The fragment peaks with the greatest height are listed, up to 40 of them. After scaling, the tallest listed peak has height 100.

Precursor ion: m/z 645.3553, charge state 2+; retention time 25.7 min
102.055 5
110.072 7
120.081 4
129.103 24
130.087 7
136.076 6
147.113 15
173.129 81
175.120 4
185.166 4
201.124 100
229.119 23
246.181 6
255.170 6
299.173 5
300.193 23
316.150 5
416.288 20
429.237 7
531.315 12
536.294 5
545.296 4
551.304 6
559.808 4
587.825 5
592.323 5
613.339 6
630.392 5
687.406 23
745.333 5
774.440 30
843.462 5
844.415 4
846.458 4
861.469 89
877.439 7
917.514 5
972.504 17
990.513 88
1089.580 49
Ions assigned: 147.113 = y1 +K, 246.181 = y2 +V, 416.288 = y4 +GL, 531.315 = y5 +D, 687.406 = y7 +GV, 774.440 = y8 +S, 861.469 = y9 +S, 990.513 = y10 +E, 1089.580 = y11 +V, 545.296 = y11^2+, 201.124 = b2 +SL, 300.193 = b3 +V, 429.237 = b4 +E, 129.103 = y1-18, 130.087 = y1-17, 843.462 = y9-18, 972.504 = y10-18, 536.294 = y11-18^2+, 173.129 = a2, 229.119 = VE internal, 316.150 = VES internal, 102.055 = imm(E)
Proposed peptides:
1. SLVESSGVDGLVK (50%)
2. SIVESSGVDGLVK (50%)

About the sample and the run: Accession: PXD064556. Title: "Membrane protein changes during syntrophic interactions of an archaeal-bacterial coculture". Species in the dataset: Nitratidesulfovibrio vulgaris str. Hildenborough and Methanococcus maripaludis S2. Sample conditions: treatment: monoculture; material: whole cells; medium: CCMA medium, anaerobic, 37 °C; time: stationary phase. Digestion enzyme: trypsin. The spectra come from Orbitrap Exploris 480, and fragmentation was by HCD.